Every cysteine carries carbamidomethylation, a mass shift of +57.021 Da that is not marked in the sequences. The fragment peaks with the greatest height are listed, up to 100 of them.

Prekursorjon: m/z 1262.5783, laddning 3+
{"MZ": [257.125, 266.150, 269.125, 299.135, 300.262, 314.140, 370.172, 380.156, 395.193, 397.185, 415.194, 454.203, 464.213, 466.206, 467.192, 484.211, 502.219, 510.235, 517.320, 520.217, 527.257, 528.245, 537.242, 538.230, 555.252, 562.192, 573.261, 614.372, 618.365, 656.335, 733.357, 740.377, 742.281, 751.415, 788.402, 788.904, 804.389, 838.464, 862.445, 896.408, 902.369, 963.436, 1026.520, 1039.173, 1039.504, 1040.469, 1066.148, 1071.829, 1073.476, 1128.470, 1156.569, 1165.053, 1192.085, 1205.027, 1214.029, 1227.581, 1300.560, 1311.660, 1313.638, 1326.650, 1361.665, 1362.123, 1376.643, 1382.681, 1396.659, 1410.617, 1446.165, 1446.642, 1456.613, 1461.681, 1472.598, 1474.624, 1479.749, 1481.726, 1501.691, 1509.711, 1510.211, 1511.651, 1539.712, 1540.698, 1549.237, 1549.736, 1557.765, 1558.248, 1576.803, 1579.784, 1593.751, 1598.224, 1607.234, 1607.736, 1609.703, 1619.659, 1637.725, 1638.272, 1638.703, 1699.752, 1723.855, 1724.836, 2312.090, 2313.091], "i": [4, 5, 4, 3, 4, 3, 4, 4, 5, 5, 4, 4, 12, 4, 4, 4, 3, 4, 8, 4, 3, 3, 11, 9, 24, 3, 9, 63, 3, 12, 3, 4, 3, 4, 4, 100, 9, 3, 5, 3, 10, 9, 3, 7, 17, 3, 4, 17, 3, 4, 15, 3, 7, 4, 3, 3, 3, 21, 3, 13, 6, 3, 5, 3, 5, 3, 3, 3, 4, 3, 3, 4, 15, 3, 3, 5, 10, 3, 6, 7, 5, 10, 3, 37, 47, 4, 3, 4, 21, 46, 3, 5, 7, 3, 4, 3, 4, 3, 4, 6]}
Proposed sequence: AGQGTSAPPEAS[Phospho]PTAAPESSTSFPPAPTSGMSHPPPAAR[Label:13C(6)] - 98%
PTMs: phosphorylation on S12 and a heavy SILAC label on R39; Chemical formula: C152[13C]6H244N45O59PS; Precursor mass error: -0.1 ppm; Share of listed intensity explained: 66%; Protein: UV excision repair protein RAD23 homolog A (RAD23A, P54725); Neutral mass: 3784.713 Da; Order not fixed by the main ion series: A1-Q3, A11-S12, P13-T14, P17-S22, P27-S29, G30-M31, S32-H33, P35-R39
Marked peaks:
257.13,b3+
266.15,int. APP
314.14,b4+
395.19,int. APPE
397.19,b5-H2O+
415.19,b5+
484.21,b6-H2O+
502.22,b6+
517.32,y5+
555.25,b7-H2O+
562.19,int. PPEAS[Phospho]
573.26,b7+
614.37,y6+
656.34,y13++
740.38,y15++
788.90,y16++
838.46,y8+
862.45,y17++
896.41,b10+
1026.52,y10+
1156.57,y23++
1192.09,y24++
1227.58,y25++
1311.66,y13+
1326.65,y27++
1376.64,b16-H3PO4+
1382.68,y14+
1396.66,y29-H3PO4++
1456.61,b16-H2O+
1474.62,b16+
1479.75,y15+
1501.69,y30-NH3++
1509.71,y31-H3PO4++
1510.21,y30++
1558.25,y32-H3PO4++
1576.80,y16+
1593.75,y33-H3PO4++
1598.22,y32-H2O++
1607.23,y32++
1607.74,y32++ 13C
1723.86,y17+
2312.09,y23+
2313.09,y23+ 13C

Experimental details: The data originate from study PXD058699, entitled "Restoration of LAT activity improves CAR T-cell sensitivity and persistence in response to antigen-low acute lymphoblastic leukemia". Species: Homo sapiens. Sample details: strain: Jurkat (CD22BBz CAR clone) co-incubated with NALM6; material: cells; time: 15 min co-incubation; extract: phosphopeptides (TiO2 and Fe-NTA enrichment); fraction: high pH fraction 5. Cleavage enzyme: trypsin. Acquisition details: instrument Q Exactive HF-X, fragmentation HCD.